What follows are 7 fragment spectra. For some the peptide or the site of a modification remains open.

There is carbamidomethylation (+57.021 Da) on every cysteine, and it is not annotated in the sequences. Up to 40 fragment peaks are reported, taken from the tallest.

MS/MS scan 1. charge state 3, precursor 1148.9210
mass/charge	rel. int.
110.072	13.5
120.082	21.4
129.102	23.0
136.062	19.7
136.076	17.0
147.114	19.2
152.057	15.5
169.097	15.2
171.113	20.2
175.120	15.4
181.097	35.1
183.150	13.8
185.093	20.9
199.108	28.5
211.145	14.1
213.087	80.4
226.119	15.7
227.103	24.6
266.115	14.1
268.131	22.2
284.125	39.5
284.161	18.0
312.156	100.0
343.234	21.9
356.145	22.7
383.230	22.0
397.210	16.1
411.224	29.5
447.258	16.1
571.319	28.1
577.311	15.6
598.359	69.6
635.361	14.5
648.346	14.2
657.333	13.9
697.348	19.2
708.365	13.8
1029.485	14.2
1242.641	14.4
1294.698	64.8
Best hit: AVS(ph)PAVIHEEVQSPTLPDVVPEEVELPASPVK picked at isotope +2 [less likely] / AVSPAVIHEEVQS(ph)PTLPDVVPEEVELPASPVK picked at isotope +2 [less likely]
Assigned peaks (top candidate):
  312.156 PDV internal
  598.359 y6
  1294.698 y12
  411.224 PDVV internal
  129.102 y1-18
  356.145 PEE internal
  343.234 y3
  171.113 b2
  147.114 y1
  697.348 PEEVEL internal
  284.161 SPV internal
  1242.641 b12-98
  110.072 imm. H

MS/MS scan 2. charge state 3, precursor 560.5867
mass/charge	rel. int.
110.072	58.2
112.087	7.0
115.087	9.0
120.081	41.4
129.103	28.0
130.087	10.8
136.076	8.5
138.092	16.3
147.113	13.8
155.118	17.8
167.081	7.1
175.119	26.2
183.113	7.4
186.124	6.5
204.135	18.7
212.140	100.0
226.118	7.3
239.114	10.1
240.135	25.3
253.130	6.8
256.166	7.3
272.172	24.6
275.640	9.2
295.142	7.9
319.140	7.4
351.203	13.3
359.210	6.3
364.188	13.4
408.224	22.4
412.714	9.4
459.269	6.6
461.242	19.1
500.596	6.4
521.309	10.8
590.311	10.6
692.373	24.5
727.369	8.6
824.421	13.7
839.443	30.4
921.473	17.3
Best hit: HTQS(ph)PQPPHMNVAR [almost certain]
Formula: C67H107N24O23PS
Precursor mass error: -1.0 ppm
Assigned peaks:
  110.072 imm. H
  175.119 y1
  461.242 y8^2+
  921.473 y8
  824.421 y7
  364.188 y6^2+
  590.311 y5
  239.114 b2
  412.714 y7^2+
  727.369 y6
  112.087 imm. R-17
  459.269 y4

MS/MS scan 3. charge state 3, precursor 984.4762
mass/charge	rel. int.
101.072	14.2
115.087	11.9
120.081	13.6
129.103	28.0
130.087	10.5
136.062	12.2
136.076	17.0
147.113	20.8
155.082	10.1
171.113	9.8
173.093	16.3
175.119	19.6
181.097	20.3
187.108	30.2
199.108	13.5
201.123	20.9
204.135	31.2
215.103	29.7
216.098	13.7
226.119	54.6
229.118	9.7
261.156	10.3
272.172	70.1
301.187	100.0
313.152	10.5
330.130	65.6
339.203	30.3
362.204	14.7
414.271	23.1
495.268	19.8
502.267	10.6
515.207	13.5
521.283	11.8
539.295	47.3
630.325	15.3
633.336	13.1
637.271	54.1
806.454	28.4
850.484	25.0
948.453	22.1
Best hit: DVDLPQLYQPSQSDSLSQPTIPTS(ph)PR picked at isotope +2 [more likely than not] / DVDLPQLYQPSQSDSLSQPTIPT(ph)SPR picked at isotope +2 [less likely]
Assigned peaks (top candidate):
  272.172 y2
  330.130 b3
  637.271 y5
  539.295 y5-98
  339.203 LPQ internal
  187.108 a2
  215.103 b2
  850.484 y8-98
  948.453 y8
  175.119 y1
  136.076 imm. Y
  630.325 PQLYQ internal
  101.072 imm. Q
  515.207 PSQSD internal
  502.267 PQLY internal
  313.152 QPS internal

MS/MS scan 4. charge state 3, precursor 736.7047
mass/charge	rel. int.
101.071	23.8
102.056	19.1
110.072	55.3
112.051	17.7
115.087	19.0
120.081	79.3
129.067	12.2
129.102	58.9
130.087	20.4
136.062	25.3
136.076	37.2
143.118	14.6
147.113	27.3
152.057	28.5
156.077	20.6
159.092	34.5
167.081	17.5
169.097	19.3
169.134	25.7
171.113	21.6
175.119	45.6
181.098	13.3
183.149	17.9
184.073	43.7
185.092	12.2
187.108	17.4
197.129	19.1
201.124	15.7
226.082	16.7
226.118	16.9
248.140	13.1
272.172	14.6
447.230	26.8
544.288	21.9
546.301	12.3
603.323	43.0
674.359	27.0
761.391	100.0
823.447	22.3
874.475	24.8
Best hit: GALDRLS(ph)QIGNQISAGVTGGGR picked at isotope +1 [highly likely]
Formula: C87H152N31O34P
Assigned peaks:
  761.391 y9
  175.119 y1
  603.323 y7
  674.359 y8
  447.230 y5
  874.475 y10
  101.071 a2
  823.447 b8-98
  248.140 b5-18^2+
  546.301 y6
  129.067 b2

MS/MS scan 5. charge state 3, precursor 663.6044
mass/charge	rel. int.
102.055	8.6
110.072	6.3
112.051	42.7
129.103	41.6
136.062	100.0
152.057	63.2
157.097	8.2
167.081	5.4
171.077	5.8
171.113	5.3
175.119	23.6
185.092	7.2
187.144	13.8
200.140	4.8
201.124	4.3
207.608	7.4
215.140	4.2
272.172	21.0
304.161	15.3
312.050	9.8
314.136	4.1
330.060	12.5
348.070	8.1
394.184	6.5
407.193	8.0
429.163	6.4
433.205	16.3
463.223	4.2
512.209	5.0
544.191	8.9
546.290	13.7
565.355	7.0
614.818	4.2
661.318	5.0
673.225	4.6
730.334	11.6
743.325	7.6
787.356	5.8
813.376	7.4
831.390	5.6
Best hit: KAPTDDDESTTS(ph)DIEER [more likely than not] / KAPTDDDESTT(ph)SDIEER [less likely]
Assigned peaks (top candidate):
  175.119 y1
  433.205 y3
  304.161 y2
  546.290 y4
  730.334 y6-98
  102.055 imm. E
  743.325 b7
  831.390 y7-98
  661.318 y5
  200.140 b2

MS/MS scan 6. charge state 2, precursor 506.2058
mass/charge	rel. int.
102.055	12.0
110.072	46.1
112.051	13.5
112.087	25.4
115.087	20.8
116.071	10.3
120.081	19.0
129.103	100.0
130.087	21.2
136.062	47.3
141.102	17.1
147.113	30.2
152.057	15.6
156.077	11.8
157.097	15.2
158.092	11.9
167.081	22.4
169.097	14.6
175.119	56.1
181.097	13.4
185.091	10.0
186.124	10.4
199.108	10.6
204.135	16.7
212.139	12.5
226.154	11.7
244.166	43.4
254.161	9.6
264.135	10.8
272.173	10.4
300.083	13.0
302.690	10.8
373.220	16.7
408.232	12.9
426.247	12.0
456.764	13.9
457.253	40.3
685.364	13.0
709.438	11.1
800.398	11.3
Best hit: S(ph)DDEVAAPK [highly likely]
Formula: C38H63N10O20P
Precursor mass error: +1.3 ppm
Assigned peaks:
  129.103 y1-18
  244.166 y2
  147.113 y1
  130.087 y1-17
  300.083 b3-98
  102.055 imm. E
  226.154 y2-18

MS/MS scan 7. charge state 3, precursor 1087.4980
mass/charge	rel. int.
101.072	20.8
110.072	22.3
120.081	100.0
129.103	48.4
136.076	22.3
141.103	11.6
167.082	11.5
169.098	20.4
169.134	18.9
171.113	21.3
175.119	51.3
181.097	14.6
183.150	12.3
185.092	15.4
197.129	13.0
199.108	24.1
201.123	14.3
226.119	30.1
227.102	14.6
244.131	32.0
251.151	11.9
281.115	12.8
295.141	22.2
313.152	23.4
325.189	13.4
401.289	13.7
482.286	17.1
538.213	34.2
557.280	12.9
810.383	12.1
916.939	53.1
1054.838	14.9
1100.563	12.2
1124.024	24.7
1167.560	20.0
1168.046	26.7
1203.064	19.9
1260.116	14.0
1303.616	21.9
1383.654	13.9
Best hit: KDS(ph)LMSLASPTTDGRPPFMTQGSASPETNR picked at isotope +1 [more likely than not] / KDSLMS(ph)LASPTTDGRPPFMTQGSASPETNR picked at isotope +1 [less likely]
Assigned peaks (top candidate):
  120.081 imm. F
  916.939 y17^2+
  175.119 y1
  244.131 b2
  226.119 b2-18
  1124.024 y21^2+
  199.108 PT internal
  313.152 b3-98
  171.113 PT-28 internal
  101.072 imm. Q
  1167.560 y22^2+
  1203.064 y23^2+
  185.092 SP internal
  227.102 b2-17
  181.097 PT-18 internal
  201.123 SL internal
  557.280 b5-98
  810.383 y15^2+
  167.082 SP-18 internal

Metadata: Species: Neurospora crassa. Enzyme used for proteolysis: trypsin. The instrument in this experiment was Q Exactive.